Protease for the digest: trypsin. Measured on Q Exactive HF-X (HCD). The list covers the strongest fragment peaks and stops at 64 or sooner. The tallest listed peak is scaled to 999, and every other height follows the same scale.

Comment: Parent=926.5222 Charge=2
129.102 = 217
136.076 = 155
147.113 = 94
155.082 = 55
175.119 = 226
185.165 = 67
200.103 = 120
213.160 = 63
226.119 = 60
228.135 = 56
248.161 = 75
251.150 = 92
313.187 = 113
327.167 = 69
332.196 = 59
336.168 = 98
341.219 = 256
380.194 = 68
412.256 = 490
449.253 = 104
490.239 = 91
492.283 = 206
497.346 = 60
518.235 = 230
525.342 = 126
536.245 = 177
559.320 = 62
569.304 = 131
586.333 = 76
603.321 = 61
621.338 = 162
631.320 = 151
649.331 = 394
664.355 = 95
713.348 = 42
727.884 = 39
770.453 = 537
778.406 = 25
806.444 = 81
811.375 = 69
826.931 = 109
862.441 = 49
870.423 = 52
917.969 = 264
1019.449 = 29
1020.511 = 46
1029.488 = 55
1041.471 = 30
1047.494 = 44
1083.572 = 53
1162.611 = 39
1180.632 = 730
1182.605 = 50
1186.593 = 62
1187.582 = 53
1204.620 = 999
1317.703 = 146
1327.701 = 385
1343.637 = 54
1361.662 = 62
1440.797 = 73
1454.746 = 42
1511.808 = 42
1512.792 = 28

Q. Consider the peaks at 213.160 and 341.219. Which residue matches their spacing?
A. The spacing comes out at 128.059. That corresponds to glutamine (Q), residue mass 128.059.

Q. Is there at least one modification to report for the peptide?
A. No reportable modification.

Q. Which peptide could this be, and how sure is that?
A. LVQAIFPTPDPAALKDR (99%)

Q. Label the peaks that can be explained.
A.
y1+ 175.119
a2+ 185.165
b2+ 213.160
internal QAI 313.187
internal AIF 332.196
b3+ 341.219
b4+ 412.256
a5+ 497.346
b5+ 525.342
y12++ 664.355
y7+ 770.453
y10+ 1083.572
b11-NH3+ 1162.611
y11+ 1180.632
y12+ 1327.701
y13+ 1440.797

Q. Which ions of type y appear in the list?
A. y1, y7, y10, y11, y12 and y13.